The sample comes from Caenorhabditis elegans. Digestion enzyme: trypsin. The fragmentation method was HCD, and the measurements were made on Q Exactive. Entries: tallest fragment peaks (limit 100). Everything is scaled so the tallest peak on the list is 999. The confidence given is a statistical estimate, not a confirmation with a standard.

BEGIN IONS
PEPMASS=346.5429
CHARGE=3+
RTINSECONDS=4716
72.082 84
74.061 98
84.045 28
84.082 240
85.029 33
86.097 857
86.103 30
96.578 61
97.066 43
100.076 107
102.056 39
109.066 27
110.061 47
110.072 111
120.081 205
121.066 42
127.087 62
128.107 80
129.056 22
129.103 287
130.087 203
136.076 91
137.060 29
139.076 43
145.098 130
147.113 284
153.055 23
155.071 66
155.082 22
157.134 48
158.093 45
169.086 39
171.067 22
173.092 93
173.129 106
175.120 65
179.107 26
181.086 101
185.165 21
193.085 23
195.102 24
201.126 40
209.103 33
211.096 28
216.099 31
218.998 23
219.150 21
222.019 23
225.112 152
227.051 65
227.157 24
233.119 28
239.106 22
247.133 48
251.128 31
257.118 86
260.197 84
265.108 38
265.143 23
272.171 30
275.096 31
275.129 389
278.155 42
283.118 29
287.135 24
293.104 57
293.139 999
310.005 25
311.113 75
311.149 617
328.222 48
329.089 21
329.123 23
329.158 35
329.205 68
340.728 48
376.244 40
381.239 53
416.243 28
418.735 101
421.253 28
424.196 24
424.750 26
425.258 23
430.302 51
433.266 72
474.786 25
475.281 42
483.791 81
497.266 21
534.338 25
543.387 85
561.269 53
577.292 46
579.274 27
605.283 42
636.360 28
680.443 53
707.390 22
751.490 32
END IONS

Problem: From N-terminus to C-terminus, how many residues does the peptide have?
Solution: Length: 10 residues.

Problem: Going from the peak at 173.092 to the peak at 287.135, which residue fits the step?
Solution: The residue matching the gap of 114.043 is asparagine (N), residue mass 114.043.

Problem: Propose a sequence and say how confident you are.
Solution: ATNAHLGILK, confident, 99%

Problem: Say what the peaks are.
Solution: 147.113 is y1, 74.061 is y1(2+), 260.197 is y2, 430.302 is y4, 543.387 is y5, 680.443 is y6, 340.728 is y6(2+), 751.490 is y7, 376.244 is y7(2+), 433.266 is y8(2+), 483.791 is y9(2+), 173.092 is b2, 287.135 is b3, 129.103 is y1-H2O, 130.087 is y1-NH3, 424.750 is y8-NH3(2+), 474.786 is y9-H2O(2+), 475.281 is y9-NH3(2+), 155.082 is b2-H2O, 145.098 is a2, 421.253 is internal HLGI, 424.196 is internal TNAH, 84.082 is imm K-NH3, 86.097 is imm L/I, 110.072 is imm H

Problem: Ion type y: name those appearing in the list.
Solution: y1, y2, y4, y5, y6, y7, y8 and y9.